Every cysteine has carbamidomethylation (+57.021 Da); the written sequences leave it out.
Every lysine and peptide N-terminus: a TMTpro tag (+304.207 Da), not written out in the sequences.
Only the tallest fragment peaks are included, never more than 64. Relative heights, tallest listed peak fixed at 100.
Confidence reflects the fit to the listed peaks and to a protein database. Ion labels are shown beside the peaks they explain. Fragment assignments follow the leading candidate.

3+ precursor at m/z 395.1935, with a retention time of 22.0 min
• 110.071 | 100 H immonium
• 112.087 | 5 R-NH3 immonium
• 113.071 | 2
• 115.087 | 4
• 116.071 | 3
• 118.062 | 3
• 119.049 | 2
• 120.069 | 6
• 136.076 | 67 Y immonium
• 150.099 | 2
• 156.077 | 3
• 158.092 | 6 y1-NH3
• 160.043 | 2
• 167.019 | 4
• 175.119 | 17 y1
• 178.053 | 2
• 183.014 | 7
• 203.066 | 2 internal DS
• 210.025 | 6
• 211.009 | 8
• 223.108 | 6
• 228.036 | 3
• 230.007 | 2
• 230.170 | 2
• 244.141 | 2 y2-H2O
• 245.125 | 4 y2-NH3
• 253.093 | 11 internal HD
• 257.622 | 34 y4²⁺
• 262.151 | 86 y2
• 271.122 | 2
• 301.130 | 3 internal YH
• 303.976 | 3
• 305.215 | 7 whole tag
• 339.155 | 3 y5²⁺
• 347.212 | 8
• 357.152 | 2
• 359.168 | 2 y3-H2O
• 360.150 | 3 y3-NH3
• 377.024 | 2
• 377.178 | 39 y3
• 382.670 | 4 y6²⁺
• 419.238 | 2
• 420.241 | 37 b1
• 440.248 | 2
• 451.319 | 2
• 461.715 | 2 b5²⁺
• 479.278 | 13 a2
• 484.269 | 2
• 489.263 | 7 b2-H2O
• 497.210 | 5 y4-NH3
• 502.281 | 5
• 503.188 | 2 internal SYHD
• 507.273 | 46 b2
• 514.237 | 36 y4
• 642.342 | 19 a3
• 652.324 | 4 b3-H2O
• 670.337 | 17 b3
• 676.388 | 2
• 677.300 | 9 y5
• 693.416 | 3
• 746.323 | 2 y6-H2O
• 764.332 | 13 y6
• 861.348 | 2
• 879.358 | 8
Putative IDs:
1. DSYHDSR | 0.99
Chemical formula: C43[13C]7H75N13[15N]2O18; Monoisotopic mass: 1182.5590 Da; Precursor mass error: -0.3 ppm; Backbone bonds with an ion: 6 of 6; From protein: Protein C3orf33 homolog (Q8BN57); Protein positions: 255-261

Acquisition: Species listed for the study: Acyrthosiphon pisum and Mus musculus. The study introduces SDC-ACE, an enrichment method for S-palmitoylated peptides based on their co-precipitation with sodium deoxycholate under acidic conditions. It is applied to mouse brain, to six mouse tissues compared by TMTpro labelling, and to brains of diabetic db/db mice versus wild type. Sample conditions: material: tissue membrane protein fraction (pooled TMT mix of six tissues); tmt channels: kidney, heart, brain, liver, brown adipose tissue, white adipose tissue (2 replicates each), tissue mixture; extract: SDC-ACE enriched de-palmitoylated peptides; method: TMTpro labelling, high pH RP fractionation, Orbitrap Exploris 480, HCD; fraction: high pH fraction 04. Digestion enzyme: trypsin. The technique used to fragment the peptides was HCD.